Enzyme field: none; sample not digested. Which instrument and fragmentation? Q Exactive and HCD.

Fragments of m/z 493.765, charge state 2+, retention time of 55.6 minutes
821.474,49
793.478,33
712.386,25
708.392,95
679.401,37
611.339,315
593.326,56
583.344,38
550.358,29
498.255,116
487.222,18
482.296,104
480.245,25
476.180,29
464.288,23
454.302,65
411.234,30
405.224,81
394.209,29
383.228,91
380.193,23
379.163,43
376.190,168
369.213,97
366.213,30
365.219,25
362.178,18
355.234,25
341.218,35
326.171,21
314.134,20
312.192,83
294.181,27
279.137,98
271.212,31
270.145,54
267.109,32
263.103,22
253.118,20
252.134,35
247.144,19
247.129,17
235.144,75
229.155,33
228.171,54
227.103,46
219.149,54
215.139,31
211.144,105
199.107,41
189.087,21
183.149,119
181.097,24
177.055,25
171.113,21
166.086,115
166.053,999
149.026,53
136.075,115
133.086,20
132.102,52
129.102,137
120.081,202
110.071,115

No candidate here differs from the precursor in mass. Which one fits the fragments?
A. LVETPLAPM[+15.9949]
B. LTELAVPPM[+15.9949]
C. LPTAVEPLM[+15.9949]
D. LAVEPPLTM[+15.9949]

Candidate C.

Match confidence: secure, 99%
Labelled peaks:
166.053,y1
279.137,y2
376.190,y3
211.144,b2
312.192,b3
383.228,b4
482.296,b5
611.339,b6
708.392,b7
821.474,b8
215.139,y2-CH4SO
487.222,y4-H2O
712.386,y7-CH4SO
294.181,b3-H2O
365.219,b4-H2O
464.288,b5-H2O
593.326,b6-H2O
183.149,a2
355.234,a4
454.302,a5
583.344,a6
793.478,a8
171.113,internal AV
181.097,internal PT-H2O
199.107,internal PT
227.103,internal EP
252.134,internal PTA-H2O
270.145,internal PTA
326.171,internal VEP
369.213,internal PTAV
498.255,internal PTAVE